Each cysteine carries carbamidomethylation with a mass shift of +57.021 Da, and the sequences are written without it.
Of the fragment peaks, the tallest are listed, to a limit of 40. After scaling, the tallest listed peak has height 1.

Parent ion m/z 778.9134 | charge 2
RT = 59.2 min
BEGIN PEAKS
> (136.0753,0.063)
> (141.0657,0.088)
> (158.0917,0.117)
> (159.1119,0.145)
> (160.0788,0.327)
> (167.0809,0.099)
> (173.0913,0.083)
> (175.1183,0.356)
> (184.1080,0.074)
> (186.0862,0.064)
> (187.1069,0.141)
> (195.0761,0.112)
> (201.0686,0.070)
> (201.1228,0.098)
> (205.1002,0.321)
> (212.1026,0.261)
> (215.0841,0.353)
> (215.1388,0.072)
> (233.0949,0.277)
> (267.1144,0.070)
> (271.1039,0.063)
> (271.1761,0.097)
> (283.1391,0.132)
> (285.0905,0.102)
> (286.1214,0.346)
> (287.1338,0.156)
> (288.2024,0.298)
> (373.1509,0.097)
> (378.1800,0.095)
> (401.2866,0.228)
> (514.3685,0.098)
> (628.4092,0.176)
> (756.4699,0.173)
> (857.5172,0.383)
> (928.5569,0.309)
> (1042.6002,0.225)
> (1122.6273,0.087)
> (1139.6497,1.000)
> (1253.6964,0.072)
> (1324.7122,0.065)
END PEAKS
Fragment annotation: 175.1183 [y1 +R], 288.2024 [y2 +I], 401.2866 [y3 +I], 514.3685 [y4 +I], 628.4092 [y5 +N], 756.4699 [y6 +Q], 857.5172 [y7 +T], 928.5569 [y8 +A], 1042.6002 [y9 +N], 1139.6497 [y10 +P], 1253.6964 [y11 +N], 233.0949 [b2 +MT], 158.0917 [y1-NH3], 271.1761 [y2-NH3], 1122.6273 [y10-NH3], 215.0841 [b2-H2O], 286.1214 [b3-H2O], 205.1002 [a2], 173.0913 [int(TA)], 184.1080 [int(NP-CO)], 186.0862 [int(AN)], 212.1026 [int(NP)], 283.1391 [int(ANP)], 287.1338 [int(TAN)]
Interpretation: MTANPNATQNIIIR - 0.99
PTMs: none | Molecular formula: C65H113N21O21S | Precursor error: -1.2 ppm | Share of listed intensity explained: 77% | Bond coverage: 12 of 13 | Protein match: Acetyltransferase (PMI3461, B4F2M8) | Residues: 1-14 | Taxon: Proteus mirabilis | Precursor neutral mass: 1555.812 Da

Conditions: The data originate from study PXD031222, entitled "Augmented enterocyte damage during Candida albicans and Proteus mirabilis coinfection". Species in the dataset: Candida albicans and Proteus mirabilis HI4320. Experimental condition: strain: HI4320; medium: KBM cell culture medium; treatment: none (unconditioned medium); time: 5 h. Cleavage enzyme: trypsin. The instrument was Q Exactive HF.